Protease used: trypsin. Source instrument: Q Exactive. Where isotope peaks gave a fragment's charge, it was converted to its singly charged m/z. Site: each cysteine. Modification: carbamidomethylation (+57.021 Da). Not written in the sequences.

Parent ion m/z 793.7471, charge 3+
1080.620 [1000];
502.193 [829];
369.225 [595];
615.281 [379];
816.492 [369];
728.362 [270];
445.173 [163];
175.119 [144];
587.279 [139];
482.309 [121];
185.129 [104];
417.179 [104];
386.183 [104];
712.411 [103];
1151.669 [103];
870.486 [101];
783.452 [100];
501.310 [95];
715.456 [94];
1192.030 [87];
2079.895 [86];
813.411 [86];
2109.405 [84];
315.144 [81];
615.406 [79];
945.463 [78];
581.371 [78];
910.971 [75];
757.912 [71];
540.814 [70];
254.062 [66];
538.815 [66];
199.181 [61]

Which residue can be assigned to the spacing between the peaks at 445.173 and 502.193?
The separation is 57.020, consistent with glycine (G) at residue mass 57.021.

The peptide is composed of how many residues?
A total of 22 residues.

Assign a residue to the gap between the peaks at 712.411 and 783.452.
The gap comes to 71.041. The residue that fits is alanine (A), residue mass 71.037.

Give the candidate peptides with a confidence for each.
  [-17.0265]-QFDAGILWAGWAPISAMVIPPR	firm, 99%

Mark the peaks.
175.119 y1; 315.144 int WAG; 369.225 y3; 386.183 int AGWA; 417.179 a4; 445.173 b4; 482.309 y4; 502.193 b5; 540.814 y10²⁺; 581.371 y5; 587.279 a6; 615.281 b6; 712.411 y6; 728.362 b7; 783.452 y7; 870.486 y8; 1080.620 y10; 1151.669 y11

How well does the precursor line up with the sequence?
By calculation the m/z is 793.7488, which means an error of -2.1 ppm.